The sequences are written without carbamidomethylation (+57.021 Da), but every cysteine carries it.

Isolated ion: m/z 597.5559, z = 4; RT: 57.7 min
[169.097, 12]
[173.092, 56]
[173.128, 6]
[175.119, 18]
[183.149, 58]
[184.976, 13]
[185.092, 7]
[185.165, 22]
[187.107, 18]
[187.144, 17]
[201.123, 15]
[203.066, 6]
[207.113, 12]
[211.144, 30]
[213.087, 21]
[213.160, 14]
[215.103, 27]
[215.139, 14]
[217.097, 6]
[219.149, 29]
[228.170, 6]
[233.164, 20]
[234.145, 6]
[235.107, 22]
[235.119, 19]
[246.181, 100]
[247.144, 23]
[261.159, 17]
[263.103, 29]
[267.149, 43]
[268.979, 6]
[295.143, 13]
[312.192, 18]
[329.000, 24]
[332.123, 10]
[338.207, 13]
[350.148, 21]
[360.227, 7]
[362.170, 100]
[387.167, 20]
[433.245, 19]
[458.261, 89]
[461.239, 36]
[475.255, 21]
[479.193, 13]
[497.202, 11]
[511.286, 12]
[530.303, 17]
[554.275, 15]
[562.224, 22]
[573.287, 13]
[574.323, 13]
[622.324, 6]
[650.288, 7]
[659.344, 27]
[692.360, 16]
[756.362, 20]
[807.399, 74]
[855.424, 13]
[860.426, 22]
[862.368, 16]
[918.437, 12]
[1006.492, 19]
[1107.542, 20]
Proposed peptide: VDFVIFFSDPLTAQPHDPDVK [99%]
Formula: C112H163N25O33
Calculated monoisotopic mass: 2386.1845 Da
Mass error: +4.2 ppm
Cleavages seen: 11 of 20
Measured neutral mass: 2386.194 Da
Stretches of unproven order: V1-D2, F6-D9, P10-L11, A13-Q14, P15-H16, P18-D19, V20-K21
Fragment assignments: 246.181 is y2; 458.261 is y4; 573.287 is y5; 807.399 is y7; 1006.492 is y9; 1107.542 is y10; 554.275 is y10²⁺; 659.344 is y12²⁺; 215.103 is b2; 362.170 is b3; 461.239 is b4; 574.323 is b5; 228.170 is y2-H2O; 918.437 is y8-NH3; 187.107 is a2; 433.245 is a4; 312.192 is int PLT; 350.148 is int PHD; 360.227 is int FVI; 475.255 is int DFVI; 497.202 is int FFSD; 511.286 is int PLTAQ; 562.224 is int PHDPD

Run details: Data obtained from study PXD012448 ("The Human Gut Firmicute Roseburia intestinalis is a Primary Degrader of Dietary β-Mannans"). The sample was taken from Roseburia intestinalis L1-82. Conditions of this sample: strain: L1-82; genome: PRJNA30005; medium: YCFA with 0.5% glucose; time: mid-exponential phase. Proteins were subjected to digestion with trypsin. How were the spectra acquired? On Q Exactive, using HCD.